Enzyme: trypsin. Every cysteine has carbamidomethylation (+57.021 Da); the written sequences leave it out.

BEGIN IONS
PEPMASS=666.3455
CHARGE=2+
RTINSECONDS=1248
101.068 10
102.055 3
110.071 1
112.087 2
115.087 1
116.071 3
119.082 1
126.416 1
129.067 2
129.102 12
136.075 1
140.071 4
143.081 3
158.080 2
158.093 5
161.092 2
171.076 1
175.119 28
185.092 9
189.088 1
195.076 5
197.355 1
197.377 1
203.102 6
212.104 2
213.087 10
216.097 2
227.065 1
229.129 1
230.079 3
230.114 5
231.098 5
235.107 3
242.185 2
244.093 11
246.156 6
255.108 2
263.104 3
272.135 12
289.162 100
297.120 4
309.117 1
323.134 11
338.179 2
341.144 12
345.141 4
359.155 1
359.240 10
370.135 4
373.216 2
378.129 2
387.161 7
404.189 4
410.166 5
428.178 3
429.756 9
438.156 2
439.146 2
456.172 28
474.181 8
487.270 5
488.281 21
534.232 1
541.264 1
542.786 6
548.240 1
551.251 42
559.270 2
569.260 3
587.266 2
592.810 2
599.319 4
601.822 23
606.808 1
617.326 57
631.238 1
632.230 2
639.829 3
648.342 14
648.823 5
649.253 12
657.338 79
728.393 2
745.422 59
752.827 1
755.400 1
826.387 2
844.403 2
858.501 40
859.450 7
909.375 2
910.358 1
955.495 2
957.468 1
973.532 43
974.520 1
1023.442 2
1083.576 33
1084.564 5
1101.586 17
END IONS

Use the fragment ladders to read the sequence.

The precursor is at m/z 666.3455, its charge is 2+, and its neutral mass is 1330.676 Da.

The y-ion series, read from the C-terminus, with a start of 19.018 (water plus a proton):
y1 175.119: +156.101 = R
y2 246.156: +71.037 = A
y3 359.240: +113.084 = L/I
y4 488.281: +129.041 = E
y5 617.326: +129.045 = E
y6 745.422: +128.096 = K
y7 858.501: +113.079 = L/I
y8 973.532: +115.031 = D
y9 1101.586: +128.054 = Q
Difference between MH+ and the last y ion: 230.10 = a gap that could be E + T, or M + V

b ions in order from the N-terminus, measured from a proton (1.007):
b2 231.098: +230.091 = a gap that could be E + T, or M + V
b3 359.155: +128.057 = Q
b4 474.181: +115.026 = D
b5 587.266: +113.085 = L/I
b7 844.403: +257.137 = a gap that could be E + K, or R + T

Result: {230.091}QDLKEELAR, incomplete where a mass is shown. Read L as L or I.

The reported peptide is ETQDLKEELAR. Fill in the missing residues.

230.091: ET, 230.090 by calculation
Its calculated mass is 1330.673 Da, and the precursor gives 1330.676.

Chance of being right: 0.99
Peaks accounted for: a1 (102.055), imm(R-NH3) (112.087), y1-NH3 (158.093), y1 (175.119), a2 (203.102), TQ-H2O internal (212.104), b2-H2O (213.087), QD-CO internal (216.097), y2-NH3 (229.129), TQ internal (230.114), b2 (231.098), LK internal (242.185), QD internal (244.093), y2 (246.156), b3-H2O (341.144), TQD internal (345.141), b3 (359.155), y3 (359.240), y6 2+ (373.216), y7 2+ (429.756), b4-H2O (456.172), b4 (474.181), y8 2+ (487.270), y4 (488.281), y9-NH3 2+ (542.786), a5 (559.270), b5-H2O (569.260), b5 (587.266), y5-H2O (599.319), y10 2+ (601.822), y5 (617.326), precursor-H2O 2+ (657.338), y6-NH3 (728.393), y6 (745.422), b7-H2O (826.387), b7 (844.403), y7 (858.501), y8 (973.532), y9-H2O (1083.576), y9-NH3 (1084.564), y9 (1101.586)